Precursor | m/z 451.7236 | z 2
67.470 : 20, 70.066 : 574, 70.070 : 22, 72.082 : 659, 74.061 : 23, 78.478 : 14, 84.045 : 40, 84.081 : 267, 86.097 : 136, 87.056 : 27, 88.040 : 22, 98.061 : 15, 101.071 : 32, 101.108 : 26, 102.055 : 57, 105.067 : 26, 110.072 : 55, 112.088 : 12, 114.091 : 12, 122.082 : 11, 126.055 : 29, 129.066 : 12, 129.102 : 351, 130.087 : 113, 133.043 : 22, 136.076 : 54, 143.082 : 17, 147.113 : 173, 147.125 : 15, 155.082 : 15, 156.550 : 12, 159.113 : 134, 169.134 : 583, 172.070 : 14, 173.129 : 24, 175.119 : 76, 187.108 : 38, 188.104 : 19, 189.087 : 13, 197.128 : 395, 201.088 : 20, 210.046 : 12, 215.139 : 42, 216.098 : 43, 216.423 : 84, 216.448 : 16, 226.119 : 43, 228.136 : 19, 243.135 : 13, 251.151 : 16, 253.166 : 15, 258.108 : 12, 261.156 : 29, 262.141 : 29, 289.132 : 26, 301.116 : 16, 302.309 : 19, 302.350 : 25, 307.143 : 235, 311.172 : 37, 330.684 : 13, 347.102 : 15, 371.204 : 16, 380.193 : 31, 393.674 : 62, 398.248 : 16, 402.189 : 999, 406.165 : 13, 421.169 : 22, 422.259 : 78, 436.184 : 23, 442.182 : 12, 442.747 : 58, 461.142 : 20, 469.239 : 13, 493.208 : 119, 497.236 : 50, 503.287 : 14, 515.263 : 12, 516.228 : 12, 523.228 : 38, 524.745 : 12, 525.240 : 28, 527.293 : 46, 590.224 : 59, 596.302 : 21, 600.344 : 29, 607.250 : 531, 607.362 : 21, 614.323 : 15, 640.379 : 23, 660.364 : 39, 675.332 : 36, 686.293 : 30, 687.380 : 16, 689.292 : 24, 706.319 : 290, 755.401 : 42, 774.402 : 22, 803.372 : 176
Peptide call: VPVNGEC[Carbamidomethyl]K
Certainty: almost certain
PTMs: carbamidomethylation on C7 | Formula: C37H63N11O13S | Theoretical neutral mass: 901.4328 Da | Cleavages seen: 7 of 7 | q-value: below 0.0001 | Protein match: High cysteine membrane protein Group 1/ Variant-specific surface protein (QR46_0455, A0A132NZG7) | Order not shown by the fragments: none
Fragment assignments:
  70.07 Imm-P
  72.08 Imm-V
  84.05 Imm-E-H2O
  84.08 Imm-K-NH3
  87.06 Imm-N
  101.11 Imm-K
  102.06 Imm-E
  129.10 y1-H2O
  130.09 y1-NH3
  133.04 Imm-C(cam)
  147.11 y1
  169.13 a2
  172.07 internal-NG
  197.13 b2
  289.13 y2-H2O
  301.12 internal-NGE
  307.14 y2
  311.17 internal-PVN
  347.10 internal-GEC[Carbamidomethyl]
  393.67 y7-NH3²⁺
  402.19 y7²⁺
  436.18 y3
  461.14 internal-NGEC[Carbamidomethyl]
  493.21 y4
  497.24 internal-PVNGE
  590.22 y5-NH3
  596.30 b6
  607.25 y5
  689.29 y6-NH3
  706.32 y6
  803.37 y7

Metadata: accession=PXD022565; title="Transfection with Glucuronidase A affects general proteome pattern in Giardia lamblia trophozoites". Biological source: Giardia duodenalis assemblage B. Enzymatic digestion was performed using trypsin. Fragmentation by HCD; spectra measured on Q Exactive HF.